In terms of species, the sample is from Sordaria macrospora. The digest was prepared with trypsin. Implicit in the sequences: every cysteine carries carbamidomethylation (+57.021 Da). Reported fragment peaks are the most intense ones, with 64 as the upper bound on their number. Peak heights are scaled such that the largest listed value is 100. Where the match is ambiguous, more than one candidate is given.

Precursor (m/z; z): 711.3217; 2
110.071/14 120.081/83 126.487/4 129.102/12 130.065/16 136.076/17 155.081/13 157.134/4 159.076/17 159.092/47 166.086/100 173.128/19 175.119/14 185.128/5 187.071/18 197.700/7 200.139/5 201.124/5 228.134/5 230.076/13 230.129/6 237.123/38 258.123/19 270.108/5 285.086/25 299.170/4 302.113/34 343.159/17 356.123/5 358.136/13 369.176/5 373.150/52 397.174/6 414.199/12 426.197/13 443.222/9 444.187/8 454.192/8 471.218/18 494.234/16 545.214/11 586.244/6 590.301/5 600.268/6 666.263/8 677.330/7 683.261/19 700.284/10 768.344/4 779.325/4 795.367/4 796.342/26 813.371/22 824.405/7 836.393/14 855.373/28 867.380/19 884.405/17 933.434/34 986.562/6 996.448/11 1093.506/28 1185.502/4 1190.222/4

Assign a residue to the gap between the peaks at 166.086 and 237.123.
The step is 71.037; alanine (A) has residue mass 71.037 and matches it.

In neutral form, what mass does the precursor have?
That works out to 1420.629 Da: (m/z − 1.00728) × 2.

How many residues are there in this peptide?
13 residues in total.

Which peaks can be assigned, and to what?
166.086 y1+ +F, 237.123 y2+ +A, 836.393 y7+, 358.136 b4+, 471.218 b5+ +I, 586.244 b6+ +D, 700.284 b7+ +N, 813.371 b8+ +I, 884.405 b9+ +A, 1185.502 b11+ +WD, 454.192 b5-NH3+, 683.261 b7-NH3+, 795.367 b8-H2O+, 796.342 b8-NH3+, 867.380 b9-NH3+, 443.222 a5+, 157.134 int IA-CO, 159.076 int DA-CO, 185.128 int IA, 187.071 int DA, 200.139 int NI-CO, 228.134 int NI, 230.076 int DN, 230.129 int AW-CO, 258.123 int AW, 299.170 int NIA, 302.113 int WD, 343.159 int DNI, 373.150 int AWD, 414.199 int DNIA, 444.187 int AWDA, 120.081 immonium F, 159.092 immonium W

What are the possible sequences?
AGDNIDNIAWDAF [99%]